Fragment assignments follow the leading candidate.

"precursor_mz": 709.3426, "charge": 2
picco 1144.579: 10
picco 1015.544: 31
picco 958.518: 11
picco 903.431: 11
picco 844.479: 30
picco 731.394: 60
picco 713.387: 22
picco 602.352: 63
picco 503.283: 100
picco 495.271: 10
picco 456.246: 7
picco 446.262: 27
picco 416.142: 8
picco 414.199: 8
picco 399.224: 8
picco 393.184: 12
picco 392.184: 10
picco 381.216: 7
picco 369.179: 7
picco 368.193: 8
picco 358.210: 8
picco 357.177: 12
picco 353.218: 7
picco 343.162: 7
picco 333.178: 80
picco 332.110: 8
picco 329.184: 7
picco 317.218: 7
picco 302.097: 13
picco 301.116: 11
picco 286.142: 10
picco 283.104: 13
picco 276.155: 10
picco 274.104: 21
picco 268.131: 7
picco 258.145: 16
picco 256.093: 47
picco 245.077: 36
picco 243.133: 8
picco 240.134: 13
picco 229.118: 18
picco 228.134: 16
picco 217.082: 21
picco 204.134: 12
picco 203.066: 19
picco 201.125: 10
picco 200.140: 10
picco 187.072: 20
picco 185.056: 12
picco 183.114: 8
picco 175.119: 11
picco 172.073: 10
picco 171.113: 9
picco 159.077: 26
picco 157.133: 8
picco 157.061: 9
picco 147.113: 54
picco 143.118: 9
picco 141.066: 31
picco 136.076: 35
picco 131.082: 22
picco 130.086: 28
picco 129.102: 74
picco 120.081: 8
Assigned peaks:
503.283: y5
333.178: y3
129.102: y1-H2O
602.352: y6
731.394: y7
147.113: y1
256.093: b3-H2O
245.077: DE internal
1015.544: y10
141.066: b2-H2O
844.479: y8
130.086: y1-NH3
446.262: y4
159.077: b2
131.082: a2
713.387: y7-H2O
217.082: DE-CO internal
274.104: b3
187.072: EG internal
203.066: SD internal
229.118: EV internal
258.145: y2-H2O
228.134: NI internal
283.104: EGN-H2O internal
302.097: DEG internal
185.056: SD-H2O internal
357.177: NIE internal
301.116: EGN internal
958.518: y9
286.142: EVG internal
276.155: y2
200.140: NI-CO internal
1144.579: y11
201.125: EV-CO internal
172.073: GN internal
171.113: GI internal
143.118: GI-CO internal
414.199: EGNI internal
243.133: IE internal
416.142: DEGN internal
332.110: SDE internal
399.224: IEVG internal
456.246: NIEV internal
268.131: EVG-H2O internal
First choice: ASDEGNIEVGIGEK 99%
Modifications: none | Monoisotopic mass: 1416.6733 Da | Bond coverage: 12 of 13 | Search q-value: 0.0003 | From protein: Beta sliding clamp (dnaN, Q73R60) | Measured neutral mass: 1416.671 Da

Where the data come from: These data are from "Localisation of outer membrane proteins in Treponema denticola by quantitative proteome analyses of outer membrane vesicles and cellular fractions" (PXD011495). The sample comes from Treponema denticola ATCC 35405. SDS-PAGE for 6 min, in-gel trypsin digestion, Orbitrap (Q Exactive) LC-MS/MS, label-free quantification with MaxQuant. Conditions of this sample: strain: ATCC 35405. The digesting enzyme was trypsin. Instrument and fragmentation method: Q Exactive, HCD.